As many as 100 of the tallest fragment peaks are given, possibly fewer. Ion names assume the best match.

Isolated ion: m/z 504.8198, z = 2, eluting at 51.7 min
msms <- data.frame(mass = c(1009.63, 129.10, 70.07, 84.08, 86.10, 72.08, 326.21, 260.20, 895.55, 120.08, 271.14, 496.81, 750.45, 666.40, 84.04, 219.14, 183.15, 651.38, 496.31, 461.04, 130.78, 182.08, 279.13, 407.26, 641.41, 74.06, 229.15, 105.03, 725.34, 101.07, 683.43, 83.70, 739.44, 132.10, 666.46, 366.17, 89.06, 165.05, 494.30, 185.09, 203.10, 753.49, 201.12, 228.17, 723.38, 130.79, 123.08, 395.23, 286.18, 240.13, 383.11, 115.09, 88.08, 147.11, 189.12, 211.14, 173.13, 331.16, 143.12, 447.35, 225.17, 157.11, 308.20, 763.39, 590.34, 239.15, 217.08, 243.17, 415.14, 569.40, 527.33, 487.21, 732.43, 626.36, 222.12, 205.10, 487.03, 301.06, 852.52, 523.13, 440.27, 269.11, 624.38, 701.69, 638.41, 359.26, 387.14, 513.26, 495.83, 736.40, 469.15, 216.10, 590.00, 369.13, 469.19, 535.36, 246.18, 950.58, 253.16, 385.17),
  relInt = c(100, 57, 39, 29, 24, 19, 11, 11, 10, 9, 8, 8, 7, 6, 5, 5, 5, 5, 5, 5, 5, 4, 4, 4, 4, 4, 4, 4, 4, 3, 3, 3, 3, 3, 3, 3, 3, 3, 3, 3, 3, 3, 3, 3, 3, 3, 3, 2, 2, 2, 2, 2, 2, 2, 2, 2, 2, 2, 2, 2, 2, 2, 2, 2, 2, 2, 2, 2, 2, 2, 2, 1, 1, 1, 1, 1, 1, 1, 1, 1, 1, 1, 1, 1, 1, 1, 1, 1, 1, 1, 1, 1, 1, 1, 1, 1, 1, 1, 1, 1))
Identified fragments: 132.10 (y1 +L), 229.15 (y2 +P), 326.21 (y3 +P), 626.36 (y6 +SGR), 739.44 (y7 +L), 852.52 (y8 +I), 527.33 (b5), 683.43 (b6 +R), 211.14 (y2-18), 308.20 (y3-18), 253.16 (b2-17), 666.40 (b6-17), 496.31 (precursor-17^2+), 70.07 (imm(P)), 86.10 (imm(L/I))
Proposed sequence: RILSGRPPL, probability 0.99
Chemical formula: C45H81N15O11 | Calculated monoisotopic mass: 1007.6240 Da | Precursor mass error: +1.0 ppm | Intensity explained: 20% | Bonds covered: 7 of 8 | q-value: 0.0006 | From protein: Tripeptidyl-peptidase 1 (TPP1, O14773) | Location: 492-500 | Protein's organism: Homo sapiens | Precursor neutral mass: 1007.625 Da
Likely also present: KQSPPIVKI (2+), giving 260.20 (y2), 359.26 (y3), 569.40 (y5), 651.38 (b6), 666.46 (y6), 750.45 (b7), 753.49 (y7)

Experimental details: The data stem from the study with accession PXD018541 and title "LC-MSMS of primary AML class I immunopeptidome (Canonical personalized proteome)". The sample comes from Homo sapiens. Sample details: material: leukemic blasts; clinical group: acute myeloid leukemia; extract: MHC class I peptides. Which protease was used? None; the peptides were measured undigested. Note that the instrument was Q Exactive HF.